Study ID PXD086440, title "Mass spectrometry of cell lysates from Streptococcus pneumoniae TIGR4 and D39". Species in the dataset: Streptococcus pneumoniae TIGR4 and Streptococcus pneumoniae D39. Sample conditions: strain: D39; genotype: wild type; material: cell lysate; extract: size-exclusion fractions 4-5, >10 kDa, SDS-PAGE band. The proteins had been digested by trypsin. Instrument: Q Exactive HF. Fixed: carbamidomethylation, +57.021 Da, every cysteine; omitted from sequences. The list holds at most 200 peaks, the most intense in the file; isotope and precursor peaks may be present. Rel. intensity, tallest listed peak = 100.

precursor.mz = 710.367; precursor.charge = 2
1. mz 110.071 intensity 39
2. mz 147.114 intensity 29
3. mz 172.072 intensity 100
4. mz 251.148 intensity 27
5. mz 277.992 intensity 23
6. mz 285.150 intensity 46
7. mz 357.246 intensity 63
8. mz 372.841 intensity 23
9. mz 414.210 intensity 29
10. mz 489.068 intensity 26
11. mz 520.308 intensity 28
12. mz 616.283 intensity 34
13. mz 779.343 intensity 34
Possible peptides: {"NGIDSYLHYPIK": "90%"}
PTMs: none
Chemical formula: C66H98N16O19
Theoretical neutral mass: 1418.7194 Da
Share of listed intensity explained: 72%
Cleavages seen: 5 of 11
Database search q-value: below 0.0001
Protein match: UPF0371 protein SPD_0310 (SPD_0310, Q04MC1)
Protein's organism: Streptococcus pneumoniae
Precursor neutral mass: 1418.719 Da
Order taken from the database: N1-G2, D4-H8, P10-I11
Peak assignments:
110.071: H immonium
147.114: y1
172.072: b2
251.148: int LH
285.150: b3
357.246: y3
414.210: int YLH
520.308: y4